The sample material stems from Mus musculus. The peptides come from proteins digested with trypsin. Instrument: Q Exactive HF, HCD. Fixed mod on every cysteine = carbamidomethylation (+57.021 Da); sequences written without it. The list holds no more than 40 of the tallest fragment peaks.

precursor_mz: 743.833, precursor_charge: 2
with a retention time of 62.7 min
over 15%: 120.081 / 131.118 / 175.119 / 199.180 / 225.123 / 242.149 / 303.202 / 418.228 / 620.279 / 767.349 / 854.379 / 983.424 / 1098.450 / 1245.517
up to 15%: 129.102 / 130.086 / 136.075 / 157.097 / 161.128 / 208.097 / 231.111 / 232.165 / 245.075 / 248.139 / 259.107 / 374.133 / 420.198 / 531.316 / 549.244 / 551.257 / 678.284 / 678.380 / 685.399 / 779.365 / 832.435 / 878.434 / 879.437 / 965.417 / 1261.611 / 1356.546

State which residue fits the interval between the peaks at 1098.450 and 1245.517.
Subtraction gives 147.067, which matches the residue mass of phenylalanine (F) (147.068).

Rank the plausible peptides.
IQFN[Deamidated]ESFAEMNR
Certainty: 99%

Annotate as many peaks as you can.
120.08 is imm F, 175.12 is y1, 225.12 is b2-NH3, 242.15 is b2, 245.08 is int. N[Deamidated]E, 420.20 is y3, 549.24 is y4, 620.28 is y5, 678.28 is y11-H2O^2+, 767.35 is y6, 854.38 is y7, 965.42 is y8-H2O, 983.42 is y8, 1098.45 is y9, 1245.52 is y10, 1356.55 is y11-NH3